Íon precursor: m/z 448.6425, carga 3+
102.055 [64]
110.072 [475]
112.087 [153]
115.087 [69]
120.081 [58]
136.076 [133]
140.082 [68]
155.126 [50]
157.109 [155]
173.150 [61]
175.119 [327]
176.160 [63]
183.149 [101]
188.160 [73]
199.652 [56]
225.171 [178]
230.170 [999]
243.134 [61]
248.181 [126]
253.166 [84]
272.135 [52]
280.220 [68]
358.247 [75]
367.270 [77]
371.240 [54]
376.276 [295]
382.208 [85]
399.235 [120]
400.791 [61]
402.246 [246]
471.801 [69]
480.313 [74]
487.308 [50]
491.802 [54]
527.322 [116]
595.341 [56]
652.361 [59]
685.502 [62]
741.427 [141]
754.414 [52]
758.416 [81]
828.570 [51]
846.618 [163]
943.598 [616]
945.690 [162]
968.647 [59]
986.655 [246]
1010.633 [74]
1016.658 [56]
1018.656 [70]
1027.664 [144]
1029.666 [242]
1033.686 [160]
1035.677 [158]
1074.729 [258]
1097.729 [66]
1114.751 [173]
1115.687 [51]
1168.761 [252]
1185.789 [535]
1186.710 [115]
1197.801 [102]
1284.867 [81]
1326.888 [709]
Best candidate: RLEVLK[TMT6plex]K[TMT6plex] [fairly high, 90%]
Molecular formula: C56[13C]8H116N14[15N]2O14 | Calculated mass: 1342.9066 Da | Mass error: -0.7 ppm | Share of listed intensity explained: 26% | Bonds covered: 5 of 6 | Protein match: DEAD-box ATP-dependent RNA helicase CshA (cshA, Q99SH6) | Species: Staphylococcus aureus | Precursor neutral mass: 1342.906 Da | Order not fixed by the main ion series: R1-L2
Fragment annotation:
imm(E) 102.055
imm(R-NH3) 112.087
tag ion 230.170
b(2)-NH3 253.166
y(2)++ 367.270
a(3) 371.240
y(1) 376.276
b(3)-NH3 382.208
b(3) 399.235
y(3) 846.618
y(4) 945.690
b(6) 968.647
y(5) 1074.729

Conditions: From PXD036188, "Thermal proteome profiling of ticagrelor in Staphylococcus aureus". The sample analysed here came from Staphylococcus aureus. Cells or lysate treated with ticagrelor doses, heated across a temperature range; soluble protein collected, processed by modified SP3, trypsin-digested, TMT-labelled, analysed by shotgun LC-MS/MS on a Q Exactive Orbitrap. The proteins had been digested by trypsin. Acquisition instrument: Q Exactive.